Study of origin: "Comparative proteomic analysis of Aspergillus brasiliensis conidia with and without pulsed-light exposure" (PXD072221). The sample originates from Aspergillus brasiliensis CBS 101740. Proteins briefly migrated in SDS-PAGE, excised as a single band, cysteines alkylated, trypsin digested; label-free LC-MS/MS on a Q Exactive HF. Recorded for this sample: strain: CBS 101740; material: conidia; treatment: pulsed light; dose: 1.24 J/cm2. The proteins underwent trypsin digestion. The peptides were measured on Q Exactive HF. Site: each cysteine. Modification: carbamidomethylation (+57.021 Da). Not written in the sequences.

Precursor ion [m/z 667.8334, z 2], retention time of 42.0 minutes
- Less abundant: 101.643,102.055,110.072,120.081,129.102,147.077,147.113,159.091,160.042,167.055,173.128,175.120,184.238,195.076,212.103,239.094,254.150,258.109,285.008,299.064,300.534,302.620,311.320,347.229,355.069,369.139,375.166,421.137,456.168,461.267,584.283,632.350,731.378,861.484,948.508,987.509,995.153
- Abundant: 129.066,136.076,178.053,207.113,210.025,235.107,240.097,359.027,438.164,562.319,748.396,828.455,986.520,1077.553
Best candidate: EQESLWTNTVK 0.99
Modified residues: none
Elemental formula: C58H91N15O21
Mass error: +0.6 ppm
Intensity explained: 40%
Bonds covered: 8 of 10
From protein: D-lactate dehydratase (ASPBRDRAFT_55425, A0A1L9UKH0)
Protein positions: 74-84
Organism: Aspergillus brasiliensis
Neutral mass: 1333.652 Da
Order not fixed by the main ion series: E1-Q2, T9-V10
Interpreted peaks: 102.055 = a_1; 129.102 = y_1-H2O; 147.113 = y_1; 159.091 = imm(W); 240.097 = b_2-H2O; 258.109 = b_2; 347.229 = y_3; 369.139 = b_3-H2O; 456.168 = b_4-H2O; 461.267 = y_4; 562.319 = y_5; 731.378 = y_6-NH3; 748.396 = y_6; 861.484 = y_7; 948.508 = y_8; 1077.553 = y_9